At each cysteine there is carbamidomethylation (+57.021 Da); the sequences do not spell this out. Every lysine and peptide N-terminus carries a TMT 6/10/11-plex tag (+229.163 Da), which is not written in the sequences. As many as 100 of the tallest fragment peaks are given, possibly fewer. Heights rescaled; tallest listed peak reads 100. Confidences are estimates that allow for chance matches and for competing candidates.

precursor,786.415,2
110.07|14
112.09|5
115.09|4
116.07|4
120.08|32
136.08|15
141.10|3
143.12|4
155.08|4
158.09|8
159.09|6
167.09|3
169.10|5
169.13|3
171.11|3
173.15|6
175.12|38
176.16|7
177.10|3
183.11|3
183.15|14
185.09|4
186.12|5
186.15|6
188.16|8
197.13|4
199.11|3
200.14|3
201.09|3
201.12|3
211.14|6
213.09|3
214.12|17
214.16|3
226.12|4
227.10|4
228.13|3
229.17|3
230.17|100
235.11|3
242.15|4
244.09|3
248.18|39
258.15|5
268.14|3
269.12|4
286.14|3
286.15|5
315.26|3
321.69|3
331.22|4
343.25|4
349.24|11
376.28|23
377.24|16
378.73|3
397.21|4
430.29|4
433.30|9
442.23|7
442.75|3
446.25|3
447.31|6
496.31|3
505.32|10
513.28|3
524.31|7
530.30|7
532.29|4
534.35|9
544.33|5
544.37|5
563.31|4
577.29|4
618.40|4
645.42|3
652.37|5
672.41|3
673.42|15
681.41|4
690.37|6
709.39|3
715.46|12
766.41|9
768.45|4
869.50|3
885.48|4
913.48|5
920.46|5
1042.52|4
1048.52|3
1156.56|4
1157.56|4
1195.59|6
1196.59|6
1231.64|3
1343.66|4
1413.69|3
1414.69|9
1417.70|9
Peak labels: {"175.12": "y1 +R", "530.30": "y4 +NLQ", "920.46": "y8", "1048.52": "y9 +Q", "1195.59": "y10 +F", "377.24": "b1 +F", "524.31": "b2 +F", "652.37": "b3 +Q", "709.39": "b4 +G", "766.41": "b5 +G", "913.48": "b6 +F", "1042.52": "b7 +E", "1156.56": "b8 +N", "158.09": "y1-NH3", "286.15": "y2-NH3", "513.28": "y4-NH3", "349.24": "a1", "496.31": "a2", "885.48": "a6", "112.09": "R-NH3 immonium", "120.08": "F immonium", "230.17": "tag ion", "1157.56": "b8+i", "1196.59": "y10+i"}
Candidate: FFQGGFENLQR - 0.99
Modifications: only the fixed ones
Theoretical neutral mass: 1570.8095 Da
Intensity explained: 40%
Cleavages seen: 9 of 10
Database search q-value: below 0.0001
Precursor neutral mass: 1570.815 Da
Order taken from the database: L9-Q10

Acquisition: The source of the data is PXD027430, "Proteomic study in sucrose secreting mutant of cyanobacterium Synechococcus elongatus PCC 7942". Sample species: Synechococcus elongatus PCC 7942 = FACHB-805. Sample details: strain: PCC 7942. Protein cleavage by trypsin. Recorded on Q Exactive HF.